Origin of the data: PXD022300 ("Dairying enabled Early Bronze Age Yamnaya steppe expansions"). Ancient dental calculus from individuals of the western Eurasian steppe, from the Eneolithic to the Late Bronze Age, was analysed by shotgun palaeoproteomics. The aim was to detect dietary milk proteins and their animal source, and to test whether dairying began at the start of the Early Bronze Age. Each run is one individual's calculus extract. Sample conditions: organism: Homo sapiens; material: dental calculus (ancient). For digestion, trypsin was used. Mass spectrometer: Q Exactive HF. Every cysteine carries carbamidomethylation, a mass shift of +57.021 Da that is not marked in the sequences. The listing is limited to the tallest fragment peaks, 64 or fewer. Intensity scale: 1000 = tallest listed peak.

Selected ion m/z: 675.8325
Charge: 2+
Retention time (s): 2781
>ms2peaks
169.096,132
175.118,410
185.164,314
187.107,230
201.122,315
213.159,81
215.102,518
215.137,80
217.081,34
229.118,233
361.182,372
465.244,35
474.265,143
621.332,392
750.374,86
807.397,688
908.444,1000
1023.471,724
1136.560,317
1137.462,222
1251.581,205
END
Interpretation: VDLDTGEFIGER (confident)
Elemental formula: C58H91N15O22
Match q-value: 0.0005
Neutral mass: 1349.650 Da
Annotation:
y1: 175.118
a2: 187.107
internal DL-CO: 201.122
b2: 215.102
internal DT: 217.081
internal DL: 229.118
y3: 361.182
y4: 474.265
y5: 621.332
y6: 750.374
y7: 807.397
y8: 908.444
y9: 1023.471
y10: 1136.560
y11: 1251.581